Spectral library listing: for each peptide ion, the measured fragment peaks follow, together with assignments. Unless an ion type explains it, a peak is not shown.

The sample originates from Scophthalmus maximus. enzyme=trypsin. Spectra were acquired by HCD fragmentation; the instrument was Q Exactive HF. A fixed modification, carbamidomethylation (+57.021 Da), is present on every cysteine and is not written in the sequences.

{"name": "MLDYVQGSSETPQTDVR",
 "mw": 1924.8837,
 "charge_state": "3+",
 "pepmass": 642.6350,
 "mz_values": [715.374, 274.188, 358.191, 217.137, 175.119, 816.420, 360.160, 490.261, 158.093, 279.098, 136.076, 618.321, 245.132, 442.196, 217.082, 1176.561, 622.292, 229.118, 594.298, 408.716, 392.184, 199.072],
 "intensity_values": [999, 418, 394, 331, 315, 216, 167, 141, 116, 104, 92, 90, 90, 88, 79, 77, 74, 72, 72, 69, 68, 66],
 "assignment": ["y6", "y2", "y6^2", "a2", "y1", "y7", "b3", "y4", "y1-NH3", "int. DY", "imm. Y", "y5", "b2", "int. PQTD", "int. SE", "y11", "b5", "int. LD", "a5", "y7^2", "int. LDY", "int. SE-H2O"]}
ID confidence: 0.99

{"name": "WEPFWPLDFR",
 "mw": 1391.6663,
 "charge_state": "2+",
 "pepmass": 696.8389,
 "mz_values": [1077.552, 647.351, 833.431, 322.187, 245.129, 159.092, 217.134, 120.081, 980.507, 539.279, 316.129, 288.134, 431.207, 175.119, 417.221],
 "intensity_values": [999, 921, 579, 450, 411, 314, 311, 285, 229, 229, 206, 185, 163, 143, 77],
 "assignment": ["y8", "y5", "y6", "y2", "int. PF", "imm. W", "int. PF-CO", "imm. F", "y7", "y8^2", "b2", "a2", "int. PFW", "y1", "y6^2"]}
ID confidence: 0.99

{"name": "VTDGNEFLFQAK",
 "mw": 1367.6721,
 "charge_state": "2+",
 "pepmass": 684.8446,
 "mz_values": [1168.564, 173.128, 753.429, 201.123, 493.278, 1053.536, 882.473, 606.360, 1269.610, 218.150, 147.113, 346.209, 129.102, 120.081, 996.513, 675.838, 217.082, 183.112, 1151.545, 298.139, 329.182, 244.093],
 "intensity_values": [999, 804, 615, 568, 519, 457, 355, 352, 329, 279, 269, 250, 246, 161, 161, 152, 150, 139, 134, 126, 121, 106],
 "assignment": ["y10", "a2", "y6", "b2", "y4", "y9", "y7", "y5", "y11", "y2", "y1", "y3", "y1-H2O", "imm. F", "y8", "p-H2O^2", "int. TD", "b2-H2O", "b10", "b3-H2O", "y3-NH3", "int. NE"]}
ID confidence: 0.99

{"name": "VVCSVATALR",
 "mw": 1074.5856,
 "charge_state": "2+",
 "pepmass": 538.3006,
 "mz_values": [877.456, 171.149, 717.426, 531.325, 133.043, 199.144, 630.393, 439.233, 460.289, 175.119, 359.176, 976.516],
 "intensity_values": [999, 660, 525, 394, 260, 242, 239, 139, 133, 98, 84, 77],
 "assignment": ["y8", "a2", "y7", "y5", "imm. C(cam)", "b2", "y6", "y8^2", "y4", "y1", "b3", "y9"]}
ID confidence: 0.99